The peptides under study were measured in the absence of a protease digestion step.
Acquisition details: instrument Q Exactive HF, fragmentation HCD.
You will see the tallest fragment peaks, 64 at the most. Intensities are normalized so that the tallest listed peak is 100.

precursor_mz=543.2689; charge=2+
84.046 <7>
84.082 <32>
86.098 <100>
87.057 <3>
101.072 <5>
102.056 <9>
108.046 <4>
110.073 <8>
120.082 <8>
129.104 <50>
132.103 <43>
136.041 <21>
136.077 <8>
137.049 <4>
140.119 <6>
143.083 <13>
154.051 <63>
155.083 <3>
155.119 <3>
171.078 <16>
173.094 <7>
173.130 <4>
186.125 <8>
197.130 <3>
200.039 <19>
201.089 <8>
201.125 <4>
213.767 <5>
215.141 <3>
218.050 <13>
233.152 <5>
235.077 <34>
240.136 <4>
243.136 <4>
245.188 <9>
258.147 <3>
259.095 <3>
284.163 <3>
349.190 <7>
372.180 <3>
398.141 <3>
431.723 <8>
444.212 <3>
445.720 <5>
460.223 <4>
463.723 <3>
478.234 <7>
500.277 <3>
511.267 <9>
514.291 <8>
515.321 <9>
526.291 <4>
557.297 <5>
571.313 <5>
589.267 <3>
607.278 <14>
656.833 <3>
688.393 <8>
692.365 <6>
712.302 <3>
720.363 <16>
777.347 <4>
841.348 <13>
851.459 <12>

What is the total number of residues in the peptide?
9 residues long.

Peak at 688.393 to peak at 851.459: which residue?
Gap 163.066: tyrosine (Y), residue mass 163.063.

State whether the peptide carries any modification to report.
Yes, the following: oxidation on M2.

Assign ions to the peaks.
86.098 is imm L/I, 132.103 is y1, 235.077 is b2, 84.082 is imm K-NH3, 171.078 is b2-CH4SO, 841.348 is b7, 851.459 is y7, 245.188 is y2, 102.056 is imm E, 511.267 is parent-CH4SO++, 136.077 is imm Y, 688.393 is y6, 84.046 is imm E-H2O, 349.190 is int. YGK, 478.234 is int. YGKE, 777.347 is b7-CH4SO, 398.141 is b3, 444.212 is int. GKEE, 712.302 is b6, 372.180 is int. EEL, 500.277 is int. KEEL

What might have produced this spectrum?
SM(+15.99)YGKEELL
Conf.: almost certain, 99%

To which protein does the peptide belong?
Kinesin-like protein KIF20A (KIF20A, O95235), residues 556 to 564.

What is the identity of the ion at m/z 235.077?
For m/z 235.077, the assignment is b2: the first 2 residues (SM), charge 1+.